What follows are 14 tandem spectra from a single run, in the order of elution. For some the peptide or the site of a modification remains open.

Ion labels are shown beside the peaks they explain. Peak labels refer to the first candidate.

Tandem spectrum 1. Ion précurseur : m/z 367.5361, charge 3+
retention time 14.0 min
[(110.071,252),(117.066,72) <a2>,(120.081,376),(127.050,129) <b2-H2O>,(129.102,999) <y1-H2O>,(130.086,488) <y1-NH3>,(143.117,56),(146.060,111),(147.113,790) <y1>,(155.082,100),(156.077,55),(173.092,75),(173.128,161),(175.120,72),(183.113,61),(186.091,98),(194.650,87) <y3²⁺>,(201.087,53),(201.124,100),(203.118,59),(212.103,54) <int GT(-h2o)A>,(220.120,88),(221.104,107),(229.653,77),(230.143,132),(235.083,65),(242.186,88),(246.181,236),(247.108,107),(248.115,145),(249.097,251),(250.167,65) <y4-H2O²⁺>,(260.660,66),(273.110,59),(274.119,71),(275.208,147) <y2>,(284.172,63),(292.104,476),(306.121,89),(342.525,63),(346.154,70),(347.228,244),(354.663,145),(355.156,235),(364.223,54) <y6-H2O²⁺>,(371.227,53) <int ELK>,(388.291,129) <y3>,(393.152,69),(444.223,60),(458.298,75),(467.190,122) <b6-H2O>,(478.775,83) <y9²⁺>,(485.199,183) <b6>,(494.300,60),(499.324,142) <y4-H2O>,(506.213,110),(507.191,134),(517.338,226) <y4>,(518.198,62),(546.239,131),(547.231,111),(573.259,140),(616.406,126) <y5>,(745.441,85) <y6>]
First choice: GSGT(-h2o)AEVELKK
Confidence: uncertain
Other candidates: GSGTAE(-h2o)VELKK, outside chance; GS(-h2o)GTAEVELKK, outside chance

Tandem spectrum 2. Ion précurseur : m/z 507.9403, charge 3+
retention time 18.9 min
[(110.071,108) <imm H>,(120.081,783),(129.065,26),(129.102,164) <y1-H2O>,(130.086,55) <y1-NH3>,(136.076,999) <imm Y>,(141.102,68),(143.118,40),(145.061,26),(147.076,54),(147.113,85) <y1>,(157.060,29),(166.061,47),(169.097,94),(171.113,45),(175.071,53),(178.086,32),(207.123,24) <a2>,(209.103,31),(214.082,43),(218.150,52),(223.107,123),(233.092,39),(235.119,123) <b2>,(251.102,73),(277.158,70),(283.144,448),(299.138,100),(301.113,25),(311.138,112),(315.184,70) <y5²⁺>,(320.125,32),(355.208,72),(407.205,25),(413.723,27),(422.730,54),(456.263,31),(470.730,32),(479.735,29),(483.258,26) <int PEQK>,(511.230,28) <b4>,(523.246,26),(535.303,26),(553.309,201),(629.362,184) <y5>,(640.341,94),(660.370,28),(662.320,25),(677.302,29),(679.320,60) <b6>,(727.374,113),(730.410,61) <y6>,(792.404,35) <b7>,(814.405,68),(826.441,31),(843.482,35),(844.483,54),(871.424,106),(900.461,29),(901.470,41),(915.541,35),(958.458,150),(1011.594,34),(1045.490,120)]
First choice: PHP(ox)YPALTPEQKK
Confidence: favoured

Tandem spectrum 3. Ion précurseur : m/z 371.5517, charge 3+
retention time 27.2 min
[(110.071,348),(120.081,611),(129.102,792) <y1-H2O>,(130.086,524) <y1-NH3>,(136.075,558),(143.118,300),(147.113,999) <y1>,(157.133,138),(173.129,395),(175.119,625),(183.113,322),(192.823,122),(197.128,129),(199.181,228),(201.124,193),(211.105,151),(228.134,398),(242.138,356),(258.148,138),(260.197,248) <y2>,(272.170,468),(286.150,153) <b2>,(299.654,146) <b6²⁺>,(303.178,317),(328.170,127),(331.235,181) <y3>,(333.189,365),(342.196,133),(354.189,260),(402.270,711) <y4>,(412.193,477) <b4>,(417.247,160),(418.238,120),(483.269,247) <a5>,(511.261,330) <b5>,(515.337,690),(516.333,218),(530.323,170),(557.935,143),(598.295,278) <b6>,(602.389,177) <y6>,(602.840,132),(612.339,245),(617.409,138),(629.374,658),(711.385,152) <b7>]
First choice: ERS(-h2o)GVSLAALK
Confidence: favoured
Other candidates: E(-h2o)RSGVSLAALK, outside chance; ERSGVS(-h2o)LAALK, outside chance

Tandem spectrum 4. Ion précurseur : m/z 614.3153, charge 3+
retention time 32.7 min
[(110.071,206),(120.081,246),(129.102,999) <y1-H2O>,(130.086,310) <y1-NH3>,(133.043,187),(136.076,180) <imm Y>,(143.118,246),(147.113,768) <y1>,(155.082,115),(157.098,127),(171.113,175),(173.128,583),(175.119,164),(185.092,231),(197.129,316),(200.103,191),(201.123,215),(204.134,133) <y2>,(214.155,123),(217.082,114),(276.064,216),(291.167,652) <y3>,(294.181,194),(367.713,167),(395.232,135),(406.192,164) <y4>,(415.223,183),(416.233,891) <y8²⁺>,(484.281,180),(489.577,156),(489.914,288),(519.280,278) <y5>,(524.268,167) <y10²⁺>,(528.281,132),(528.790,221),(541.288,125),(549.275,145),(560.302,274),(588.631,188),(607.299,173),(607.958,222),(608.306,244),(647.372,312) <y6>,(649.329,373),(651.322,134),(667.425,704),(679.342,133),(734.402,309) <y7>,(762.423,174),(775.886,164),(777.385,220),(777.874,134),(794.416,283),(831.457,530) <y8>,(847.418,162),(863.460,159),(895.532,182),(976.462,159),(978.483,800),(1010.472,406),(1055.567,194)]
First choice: IWYESLTDPSKLDSGK picked at isotope +2
Confidence: secure

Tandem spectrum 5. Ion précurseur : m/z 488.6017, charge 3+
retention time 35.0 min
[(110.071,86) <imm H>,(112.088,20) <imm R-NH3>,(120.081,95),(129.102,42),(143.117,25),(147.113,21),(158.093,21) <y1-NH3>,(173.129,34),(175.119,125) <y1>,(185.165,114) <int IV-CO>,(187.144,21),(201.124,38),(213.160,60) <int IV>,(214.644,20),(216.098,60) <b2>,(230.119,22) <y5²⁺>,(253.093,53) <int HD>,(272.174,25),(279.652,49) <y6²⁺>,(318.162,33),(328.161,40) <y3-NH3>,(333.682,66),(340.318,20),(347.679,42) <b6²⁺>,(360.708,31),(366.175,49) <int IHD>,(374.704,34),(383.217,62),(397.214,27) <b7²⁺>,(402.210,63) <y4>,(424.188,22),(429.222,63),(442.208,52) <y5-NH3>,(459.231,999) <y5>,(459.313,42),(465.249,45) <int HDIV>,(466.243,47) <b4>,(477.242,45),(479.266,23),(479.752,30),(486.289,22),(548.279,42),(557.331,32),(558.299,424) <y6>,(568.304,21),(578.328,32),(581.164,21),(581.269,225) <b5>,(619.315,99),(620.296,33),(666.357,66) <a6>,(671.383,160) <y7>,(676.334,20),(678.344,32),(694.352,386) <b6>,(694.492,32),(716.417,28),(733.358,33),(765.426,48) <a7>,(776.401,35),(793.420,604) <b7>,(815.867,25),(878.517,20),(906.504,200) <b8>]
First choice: SQIHDIVLVGGST(-h2o)R
Confidence: uncertain
Other candidates: SQIHDIVLVGGS(-h2o)TR, outside chance

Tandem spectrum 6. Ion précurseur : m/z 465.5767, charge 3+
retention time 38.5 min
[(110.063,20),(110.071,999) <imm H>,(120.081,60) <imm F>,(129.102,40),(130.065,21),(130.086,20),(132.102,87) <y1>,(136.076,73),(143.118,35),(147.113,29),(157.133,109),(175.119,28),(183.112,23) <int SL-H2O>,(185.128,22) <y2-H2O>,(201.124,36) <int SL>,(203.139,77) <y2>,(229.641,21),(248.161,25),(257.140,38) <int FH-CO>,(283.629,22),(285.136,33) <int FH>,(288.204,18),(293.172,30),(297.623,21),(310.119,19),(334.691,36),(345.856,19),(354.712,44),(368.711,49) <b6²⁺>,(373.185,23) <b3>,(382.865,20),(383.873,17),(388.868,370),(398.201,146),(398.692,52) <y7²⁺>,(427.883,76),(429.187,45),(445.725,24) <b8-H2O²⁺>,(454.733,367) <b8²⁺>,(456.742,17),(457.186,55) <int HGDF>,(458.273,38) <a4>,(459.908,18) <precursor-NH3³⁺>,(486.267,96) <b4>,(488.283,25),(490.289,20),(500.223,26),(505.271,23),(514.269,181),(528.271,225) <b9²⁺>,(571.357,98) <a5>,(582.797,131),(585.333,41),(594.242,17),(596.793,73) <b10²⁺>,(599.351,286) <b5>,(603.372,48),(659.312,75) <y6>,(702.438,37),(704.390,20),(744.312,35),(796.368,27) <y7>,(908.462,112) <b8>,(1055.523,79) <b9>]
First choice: ERSLLHGDFHAL
Confidence: secure

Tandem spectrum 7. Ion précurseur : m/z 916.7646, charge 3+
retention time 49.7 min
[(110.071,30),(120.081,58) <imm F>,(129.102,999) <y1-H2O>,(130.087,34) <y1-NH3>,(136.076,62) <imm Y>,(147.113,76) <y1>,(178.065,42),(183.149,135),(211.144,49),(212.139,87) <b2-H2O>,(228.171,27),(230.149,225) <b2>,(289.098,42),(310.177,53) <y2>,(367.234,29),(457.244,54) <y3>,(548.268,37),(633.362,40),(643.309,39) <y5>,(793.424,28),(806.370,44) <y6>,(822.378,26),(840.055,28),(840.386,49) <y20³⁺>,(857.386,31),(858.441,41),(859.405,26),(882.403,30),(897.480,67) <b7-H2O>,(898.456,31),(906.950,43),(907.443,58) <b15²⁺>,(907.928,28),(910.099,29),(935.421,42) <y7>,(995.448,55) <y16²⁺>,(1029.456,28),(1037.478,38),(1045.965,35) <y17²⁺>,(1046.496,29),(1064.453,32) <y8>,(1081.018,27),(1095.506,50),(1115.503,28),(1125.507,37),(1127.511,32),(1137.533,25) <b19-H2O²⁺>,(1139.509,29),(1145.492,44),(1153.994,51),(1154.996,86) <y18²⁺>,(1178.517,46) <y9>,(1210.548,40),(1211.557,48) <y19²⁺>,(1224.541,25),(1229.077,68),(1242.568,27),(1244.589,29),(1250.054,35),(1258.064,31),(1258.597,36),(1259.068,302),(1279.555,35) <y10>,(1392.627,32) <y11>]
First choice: TKPIW(diox)TRNPDDITNEEYGEFYK
Confidence: probable

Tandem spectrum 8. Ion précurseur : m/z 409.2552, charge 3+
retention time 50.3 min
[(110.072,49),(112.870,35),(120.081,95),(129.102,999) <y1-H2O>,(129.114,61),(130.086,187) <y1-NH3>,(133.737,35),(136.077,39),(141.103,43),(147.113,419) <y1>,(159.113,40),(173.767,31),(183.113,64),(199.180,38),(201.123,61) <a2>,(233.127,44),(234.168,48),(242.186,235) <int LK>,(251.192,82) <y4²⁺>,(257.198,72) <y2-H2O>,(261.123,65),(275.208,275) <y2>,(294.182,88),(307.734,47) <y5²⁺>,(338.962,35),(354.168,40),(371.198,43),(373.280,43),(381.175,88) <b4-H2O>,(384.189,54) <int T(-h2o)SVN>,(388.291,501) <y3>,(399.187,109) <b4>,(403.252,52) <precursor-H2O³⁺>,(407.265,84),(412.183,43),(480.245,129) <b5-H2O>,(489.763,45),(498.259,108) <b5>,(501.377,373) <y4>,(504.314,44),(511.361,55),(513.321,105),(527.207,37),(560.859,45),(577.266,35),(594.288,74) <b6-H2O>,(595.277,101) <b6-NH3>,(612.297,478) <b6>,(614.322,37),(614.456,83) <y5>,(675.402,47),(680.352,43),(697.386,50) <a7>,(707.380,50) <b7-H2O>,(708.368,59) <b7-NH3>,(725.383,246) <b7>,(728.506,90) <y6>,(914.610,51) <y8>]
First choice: DLT(-h2o)SVNILLKK
Confidence: uncertain
Other candidates: D(-h2o)LTSVNILLKK, outside chance; DLTS(-h2o)VNILLKK, outside chance

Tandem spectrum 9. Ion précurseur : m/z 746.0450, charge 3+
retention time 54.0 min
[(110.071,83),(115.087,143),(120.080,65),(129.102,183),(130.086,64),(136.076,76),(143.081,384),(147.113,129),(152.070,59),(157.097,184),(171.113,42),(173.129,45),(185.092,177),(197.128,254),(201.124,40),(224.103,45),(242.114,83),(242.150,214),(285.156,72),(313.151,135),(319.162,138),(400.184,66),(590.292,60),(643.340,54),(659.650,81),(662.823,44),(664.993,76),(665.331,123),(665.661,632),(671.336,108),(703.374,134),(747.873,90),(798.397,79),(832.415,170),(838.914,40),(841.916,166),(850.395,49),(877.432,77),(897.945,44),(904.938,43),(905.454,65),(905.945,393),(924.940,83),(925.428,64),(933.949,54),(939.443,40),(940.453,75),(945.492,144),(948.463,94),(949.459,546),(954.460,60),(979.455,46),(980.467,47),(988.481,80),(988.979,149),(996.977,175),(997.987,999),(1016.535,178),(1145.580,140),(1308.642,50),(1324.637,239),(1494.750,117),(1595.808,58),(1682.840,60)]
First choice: none found

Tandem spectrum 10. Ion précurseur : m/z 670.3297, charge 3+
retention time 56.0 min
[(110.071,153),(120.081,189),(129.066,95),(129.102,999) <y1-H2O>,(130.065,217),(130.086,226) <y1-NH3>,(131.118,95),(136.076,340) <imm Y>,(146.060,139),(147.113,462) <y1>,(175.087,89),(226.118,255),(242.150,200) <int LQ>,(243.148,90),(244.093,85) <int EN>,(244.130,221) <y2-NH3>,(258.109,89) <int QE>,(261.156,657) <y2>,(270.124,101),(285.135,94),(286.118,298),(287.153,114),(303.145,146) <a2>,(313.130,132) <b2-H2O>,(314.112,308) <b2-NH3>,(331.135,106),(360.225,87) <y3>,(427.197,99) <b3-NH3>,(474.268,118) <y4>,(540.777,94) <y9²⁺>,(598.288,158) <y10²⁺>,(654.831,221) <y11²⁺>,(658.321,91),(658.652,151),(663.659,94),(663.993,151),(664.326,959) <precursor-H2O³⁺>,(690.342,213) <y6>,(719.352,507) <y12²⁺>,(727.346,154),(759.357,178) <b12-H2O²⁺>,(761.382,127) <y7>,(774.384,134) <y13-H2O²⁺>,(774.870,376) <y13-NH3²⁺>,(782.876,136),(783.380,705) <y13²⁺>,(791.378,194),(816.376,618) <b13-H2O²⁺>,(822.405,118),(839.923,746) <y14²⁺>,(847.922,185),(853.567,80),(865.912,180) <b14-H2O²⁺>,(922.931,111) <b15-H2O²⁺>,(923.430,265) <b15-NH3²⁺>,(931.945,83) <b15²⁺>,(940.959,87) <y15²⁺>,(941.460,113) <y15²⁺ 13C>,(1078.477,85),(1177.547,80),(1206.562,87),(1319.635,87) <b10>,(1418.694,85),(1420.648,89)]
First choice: QW(ox)LQEIDRYASENVNK
Confidence: favoured

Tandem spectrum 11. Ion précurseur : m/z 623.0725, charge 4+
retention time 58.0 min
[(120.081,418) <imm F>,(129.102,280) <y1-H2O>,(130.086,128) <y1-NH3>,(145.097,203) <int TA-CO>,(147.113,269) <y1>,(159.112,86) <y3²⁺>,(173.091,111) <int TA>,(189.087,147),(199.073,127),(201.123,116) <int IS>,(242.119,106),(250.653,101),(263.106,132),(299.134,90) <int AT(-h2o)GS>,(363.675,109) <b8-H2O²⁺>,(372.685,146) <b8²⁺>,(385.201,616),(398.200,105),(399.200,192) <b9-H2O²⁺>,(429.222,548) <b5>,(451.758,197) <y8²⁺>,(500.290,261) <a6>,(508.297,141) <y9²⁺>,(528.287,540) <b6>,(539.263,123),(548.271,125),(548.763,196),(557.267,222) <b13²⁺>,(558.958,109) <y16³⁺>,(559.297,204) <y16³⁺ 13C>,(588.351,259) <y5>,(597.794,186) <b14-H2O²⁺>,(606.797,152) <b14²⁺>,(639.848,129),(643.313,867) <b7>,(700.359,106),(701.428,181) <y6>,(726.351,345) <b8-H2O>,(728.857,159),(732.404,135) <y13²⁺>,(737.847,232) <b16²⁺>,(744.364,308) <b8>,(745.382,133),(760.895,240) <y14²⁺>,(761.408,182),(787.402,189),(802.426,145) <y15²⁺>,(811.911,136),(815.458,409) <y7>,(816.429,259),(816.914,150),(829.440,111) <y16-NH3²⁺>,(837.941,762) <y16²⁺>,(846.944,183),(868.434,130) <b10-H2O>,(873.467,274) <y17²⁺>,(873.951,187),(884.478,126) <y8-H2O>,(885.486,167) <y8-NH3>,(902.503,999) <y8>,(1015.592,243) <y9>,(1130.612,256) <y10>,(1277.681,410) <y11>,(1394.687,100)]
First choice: RGTGGVDTAAT(-h2o)GSVFDISNLDRLGK
Confidence: favoured

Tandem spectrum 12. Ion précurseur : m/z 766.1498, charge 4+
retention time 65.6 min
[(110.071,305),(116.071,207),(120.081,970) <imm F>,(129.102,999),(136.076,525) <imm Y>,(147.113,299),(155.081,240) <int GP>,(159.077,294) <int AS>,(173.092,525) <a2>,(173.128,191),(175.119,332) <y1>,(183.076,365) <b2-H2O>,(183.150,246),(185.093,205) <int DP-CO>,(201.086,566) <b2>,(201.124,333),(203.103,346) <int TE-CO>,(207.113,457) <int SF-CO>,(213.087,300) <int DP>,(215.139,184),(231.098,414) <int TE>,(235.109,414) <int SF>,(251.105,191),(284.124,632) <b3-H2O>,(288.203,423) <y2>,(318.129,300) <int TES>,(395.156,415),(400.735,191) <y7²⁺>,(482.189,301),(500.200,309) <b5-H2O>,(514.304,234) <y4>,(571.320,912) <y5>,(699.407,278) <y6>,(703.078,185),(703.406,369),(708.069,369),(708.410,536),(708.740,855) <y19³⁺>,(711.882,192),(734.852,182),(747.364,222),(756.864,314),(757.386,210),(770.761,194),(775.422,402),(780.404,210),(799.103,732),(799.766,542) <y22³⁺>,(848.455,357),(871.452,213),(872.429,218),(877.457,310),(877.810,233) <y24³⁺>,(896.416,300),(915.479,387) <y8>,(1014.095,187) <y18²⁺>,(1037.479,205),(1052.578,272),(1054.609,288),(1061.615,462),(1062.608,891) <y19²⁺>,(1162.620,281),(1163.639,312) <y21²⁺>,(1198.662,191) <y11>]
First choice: EATESFASDPILYRP(ox)VAVALDTKGPEIR
Confidence: uncertain
Other candidates: EATESFASDP(ox)ILYRPVAVALDTKGPEIR, outside chance

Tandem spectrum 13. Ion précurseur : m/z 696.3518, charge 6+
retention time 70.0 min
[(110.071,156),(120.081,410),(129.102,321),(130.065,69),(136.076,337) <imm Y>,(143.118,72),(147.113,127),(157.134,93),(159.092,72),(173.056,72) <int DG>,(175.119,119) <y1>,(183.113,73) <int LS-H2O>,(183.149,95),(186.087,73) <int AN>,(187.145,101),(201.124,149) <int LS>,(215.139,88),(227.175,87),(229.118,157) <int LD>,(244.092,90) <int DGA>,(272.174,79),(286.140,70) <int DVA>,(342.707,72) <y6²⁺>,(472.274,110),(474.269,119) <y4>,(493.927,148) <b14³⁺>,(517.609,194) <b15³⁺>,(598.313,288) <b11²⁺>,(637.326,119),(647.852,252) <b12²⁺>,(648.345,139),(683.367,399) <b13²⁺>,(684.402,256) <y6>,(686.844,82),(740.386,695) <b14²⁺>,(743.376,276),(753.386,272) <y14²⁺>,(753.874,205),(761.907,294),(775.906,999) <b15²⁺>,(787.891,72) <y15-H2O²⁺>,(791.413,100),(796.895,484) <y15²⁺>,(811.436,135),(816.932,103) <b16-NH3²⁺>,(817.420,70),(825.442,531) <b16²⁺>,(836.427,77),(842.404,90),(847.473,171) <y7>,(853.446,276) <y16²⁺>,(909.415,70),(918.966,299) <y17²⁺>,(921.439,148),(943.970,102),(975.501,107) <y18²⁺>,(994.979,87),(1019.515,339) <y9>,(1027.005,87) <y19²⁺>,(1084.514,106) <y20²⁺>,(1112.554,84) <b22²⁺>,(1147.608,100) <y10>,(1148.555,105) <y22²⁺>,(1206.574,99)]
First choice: KPRPTRAEGSDVANAVLDGADCIMLSGETAKGDYPLEAVR
Confidence: secure

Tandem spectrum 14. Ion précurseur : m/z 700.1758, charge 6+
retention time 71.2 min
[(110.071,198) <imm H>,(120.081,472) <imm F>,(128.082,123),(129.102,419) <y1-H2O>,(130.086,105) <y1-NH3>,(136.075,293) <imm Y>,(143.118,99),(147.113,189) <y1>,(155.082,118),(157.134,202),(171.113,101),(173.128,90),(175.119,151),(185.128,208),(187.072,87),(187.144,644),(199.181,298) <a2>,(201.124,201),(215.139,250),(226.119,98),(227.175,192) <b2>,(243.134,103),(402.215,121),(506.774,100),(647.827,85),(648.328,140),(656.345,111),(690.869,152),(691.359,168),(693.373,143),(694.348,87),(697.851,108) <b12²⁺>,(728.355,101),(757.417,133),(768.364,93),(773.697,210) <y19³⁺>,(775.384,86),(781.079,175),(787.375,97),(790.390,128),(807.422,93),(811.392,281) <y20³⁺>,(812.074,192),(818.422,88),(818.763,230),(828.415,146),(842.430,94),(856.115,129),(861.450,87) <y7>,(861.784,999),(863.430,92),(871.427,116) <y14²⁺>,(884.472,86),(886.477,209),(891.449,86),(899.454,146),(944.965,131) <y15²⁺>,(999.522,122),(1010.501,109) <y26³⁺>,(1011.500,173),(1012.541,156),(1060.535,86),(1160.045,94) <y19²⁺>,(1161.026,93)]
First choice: LLEM(ox)N(deam)LMHAPQVADAILGNQMFTHYDRAHIAQLC(cam)EK
Confidence: outside chance
Other candidates: LLEMNLM(ox)HAPQVADAILGNQMFTHYDRAHIAQLC(cam)EK picked at isotope +1, outside chance; LLEM(ox)NLMHAPQVADAILGNQMFTHYDRAHIAQLC(cam)EK picked at isotope +1, outside chance; LLEM(ox)NLMHAPQ(deam)VADAILGNQMFTHYDRAHIAQLC(cam)EK, outside chance

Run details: The study covers Homo sapiens and Mus musculus. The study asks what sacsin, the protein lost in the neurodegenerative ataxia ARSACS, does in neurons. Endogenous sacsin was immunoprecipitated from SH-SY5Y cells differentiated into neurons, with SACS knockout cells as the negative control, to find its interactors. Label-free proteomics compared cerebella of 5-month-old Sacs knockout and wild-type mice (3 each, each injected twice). Conditions of this sample: strain: C57BL/6; material: cerebellum; genotype: Sacs knockout; extract: whole tissue lysate (8 M urea); method: Orbitrap Exploris 480. Digestion: trypsin. The fragments were produced by HCD.